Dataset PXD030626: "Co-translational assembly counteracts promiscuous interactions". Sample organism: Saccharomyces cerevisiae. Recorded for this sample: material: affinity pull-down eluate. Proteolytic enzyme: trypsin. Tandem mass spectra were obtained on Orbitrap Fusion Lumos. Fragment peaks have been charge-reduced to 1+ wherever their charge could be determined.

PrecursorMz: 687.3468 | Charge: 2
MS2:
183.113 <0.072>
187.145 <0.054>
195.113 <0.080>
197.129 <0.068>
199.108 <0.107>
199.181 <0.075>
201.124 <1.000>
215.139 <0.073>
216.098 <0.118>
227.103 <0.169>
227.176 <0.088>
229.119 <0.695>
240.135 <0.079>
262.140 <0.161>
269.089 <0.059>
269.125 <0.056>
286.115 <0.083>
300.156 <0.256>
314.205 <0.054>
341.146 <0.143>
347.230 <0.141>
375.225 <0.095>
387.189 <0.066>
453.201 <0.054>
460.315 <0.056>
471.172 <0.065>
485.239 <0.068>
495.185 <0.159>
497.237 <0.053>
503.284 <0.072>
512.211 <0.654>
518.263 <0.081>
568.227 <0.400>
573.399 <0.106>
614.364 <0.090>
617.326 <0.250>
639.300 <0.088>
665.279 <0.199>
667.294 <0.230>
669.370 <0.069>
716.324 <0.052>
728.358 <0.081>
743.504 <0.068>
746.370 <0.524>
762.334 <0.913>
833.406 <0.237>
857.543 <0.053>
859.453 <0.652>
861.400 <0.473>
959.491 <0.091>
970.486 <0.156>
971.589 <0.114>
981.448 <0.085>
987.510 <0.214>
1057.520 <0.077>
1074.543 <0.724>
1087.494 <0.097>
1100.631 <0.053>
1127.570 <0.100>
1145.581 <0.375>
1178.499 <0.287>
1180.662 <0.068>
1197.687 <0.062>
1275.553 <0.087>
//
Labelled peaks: y2 +DK at 262.140; y3 +L at 375.225; y4 +Q at 503.284; y5 +N at 617.326; y6 +E at 746.370; y7 +I at 859.453; y8 +Q at 987.510; y9 +S at 1074.543; y10 +A at 1145.581; b2 +DL at 229.119; b3 +A at 300.156; b4 +S at 387.189; y6-H2O at 728.358; y8-NH3 at 970.486; y9-NH3 at 1057.520; y10-H2O at 1127.570; b5-H2O at 497.237; a2 at 201.124; internal-SQ at 216.098; internal-QIEN at 485.239
Peptide: DLASQIENQLDK (99%)
Modified residues: none | Molecular formula: C57H96N16O23 | Precursor mass error: -3.2 ppm | Bonds covered: 9 of 11 | Source protein: Recombination protein 107 (REC107, P21651) | Protein's organism: Saccharomyces cerevisiae | Order not fixed by the main ion series: D1-L2, D11-K12